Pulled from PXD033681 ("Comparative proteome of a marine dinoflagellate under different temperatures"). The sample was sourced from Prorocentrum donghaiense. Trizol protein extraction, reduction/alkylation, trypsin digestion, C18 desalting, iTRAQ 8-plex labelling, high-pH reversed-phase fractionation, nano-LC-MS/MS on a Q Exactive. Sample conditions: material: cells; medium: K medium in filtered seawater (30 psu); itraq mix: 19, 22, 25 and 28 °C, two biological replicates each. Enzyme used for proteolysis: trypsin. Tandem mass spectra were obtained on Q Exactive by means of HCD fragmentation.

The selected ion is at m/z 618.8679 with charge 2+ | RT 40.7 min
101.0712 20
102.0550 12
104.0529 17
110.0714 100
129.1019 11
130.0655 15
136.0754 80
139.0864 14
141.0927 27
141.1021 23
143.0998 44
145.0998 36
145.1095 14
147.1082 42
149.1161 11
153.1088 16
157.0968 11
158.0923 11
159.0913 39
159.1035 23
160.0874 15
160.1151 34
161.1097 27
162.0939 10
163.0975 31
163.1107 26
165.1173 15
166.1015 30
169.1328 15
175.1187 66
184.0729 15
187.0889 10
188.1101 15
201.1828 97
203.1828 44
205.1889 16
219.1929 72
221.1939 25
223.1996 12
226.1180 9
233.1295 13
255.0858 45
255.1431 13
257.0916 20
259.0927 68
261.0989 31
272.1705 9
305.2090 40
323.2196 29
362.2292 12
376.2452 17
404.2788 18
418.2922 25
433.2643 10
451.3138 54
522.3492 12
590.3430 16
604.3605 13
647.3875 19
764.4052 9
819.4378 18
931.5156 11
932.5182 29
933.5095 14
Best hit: (+304.21)-IGDVYLPR
Confidence: about even, 45%
Could also be: (+304.21)-IGDVYIPR - about even, 45%
These differ only by I and L, which have the same mass.
Observed mass: 1235.721 Da
Fragment assignments, taking the likeliest candidate: 136.0754 is immonium Y, 175.1187 is y1, 418.2922 is b1, 647.3875 is y5, 819.4378 is y7, 590.3430 is b3, 255.1431 is y2-NH3, 158.0923 is y1-NH3, 272.1705 is y2